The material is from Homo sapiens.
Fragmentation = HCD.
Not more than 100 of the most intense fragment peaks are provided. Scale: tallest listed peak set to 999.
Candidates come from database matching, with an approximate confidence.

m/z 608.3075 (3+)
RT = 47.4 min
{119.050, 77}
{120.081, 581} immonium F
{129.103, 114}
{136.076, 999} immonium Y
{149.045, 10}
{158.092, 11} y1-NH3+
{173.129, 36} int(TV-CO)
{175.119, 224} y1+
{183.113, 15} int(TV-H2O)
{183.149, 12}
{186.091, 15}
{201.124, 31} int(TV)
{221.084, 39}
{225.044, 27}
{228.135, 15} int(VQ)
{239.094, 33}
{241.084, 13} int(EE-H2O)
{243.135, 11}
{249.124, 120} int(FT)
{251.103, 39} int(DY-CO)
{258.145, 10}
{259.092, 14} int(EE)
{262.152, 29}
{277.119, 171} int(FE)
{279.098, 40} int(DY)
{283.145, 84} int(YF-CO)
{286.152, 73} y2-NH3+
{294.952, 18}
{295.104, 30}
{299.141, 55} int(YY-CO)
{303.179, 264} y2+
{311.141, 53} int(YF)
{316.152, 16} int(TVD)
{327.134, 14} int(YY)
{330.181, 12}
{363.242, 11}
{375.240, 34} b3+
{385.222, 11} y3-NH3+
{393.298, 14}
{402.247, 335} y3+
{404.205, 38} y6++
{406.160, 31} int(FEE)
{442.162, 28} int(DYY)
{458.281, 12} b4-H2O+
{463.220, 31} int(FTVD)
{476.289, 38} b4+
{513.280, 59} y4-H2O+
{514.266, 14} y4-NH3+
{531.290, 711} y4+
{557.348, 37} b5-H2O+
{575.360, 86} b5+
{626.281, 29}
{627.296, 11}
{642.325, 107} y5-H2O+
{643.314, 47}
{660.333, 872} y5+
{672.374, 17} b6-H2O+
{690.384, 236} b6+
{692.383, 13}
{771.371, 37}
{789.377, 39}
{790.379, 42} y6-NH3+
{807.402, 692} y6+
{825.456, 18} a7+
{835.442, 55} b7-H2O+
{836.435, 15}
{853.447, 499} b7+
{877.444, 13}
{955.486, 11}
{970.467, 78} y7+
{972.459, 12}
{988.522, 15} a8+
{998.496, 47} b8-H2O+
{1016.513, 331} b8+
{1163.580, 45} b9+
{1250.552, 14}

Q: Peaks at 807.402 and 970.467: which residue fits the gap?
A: The residue matching the gap of 163.065 is tyrosine (Y), residue mass 163.063.

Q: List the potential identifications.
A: KVFTVDYYFEEVQR - high

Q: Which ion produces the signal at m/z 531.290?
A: The ion observed at m/z 531.290 is y4+. It represents the last 4 residues (EVQR), charge 1+.